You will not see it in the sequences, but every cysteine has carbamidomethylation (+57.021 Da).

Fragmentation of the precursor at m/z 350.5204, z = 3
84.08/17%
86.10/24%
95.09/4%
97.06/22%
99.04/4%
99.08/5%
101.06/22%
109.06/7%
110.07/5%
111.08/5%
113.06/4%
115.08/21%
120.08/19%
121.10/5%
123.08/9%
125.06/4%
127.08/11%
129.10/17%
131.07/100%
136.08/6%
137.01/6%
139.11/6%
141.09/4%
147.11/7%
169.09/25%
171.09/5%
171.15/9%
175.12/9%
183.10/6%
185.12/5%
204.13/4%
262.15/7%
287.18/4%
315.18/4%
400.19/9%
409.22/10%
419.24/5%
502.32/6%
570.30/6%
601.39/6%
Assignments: 86.10: imm L/I, 120.08: imm F, 409.22: y3, 175.12: y1, 400.19: b4, 262.15: y2, 570.30: b6
Hits:
1. ARGDLGAFSR - 99%
Formula: C44H72N16O14
Calculated monoisotopic mass: 1048.5414 Da
Precursor mass error: -1.9 ppm
Share of listed intensity explained: 18%
Cleavages seen: 5 of 9
Order taken from the database: A1-D4, L5-G6

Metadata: Species in the dataset: Macaca mulatta and Rattus norvegicus. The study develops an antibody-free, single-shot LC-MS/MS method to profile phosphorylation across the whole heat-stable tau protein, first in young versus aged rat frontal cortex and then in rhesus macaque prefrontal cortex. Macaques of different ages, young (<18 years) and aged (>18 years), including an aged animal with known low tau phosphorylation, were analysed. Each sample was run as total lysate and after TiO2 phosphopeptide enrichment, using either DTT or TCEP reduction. The proteins were cleaved with trypsin. Measured on Q Exactive.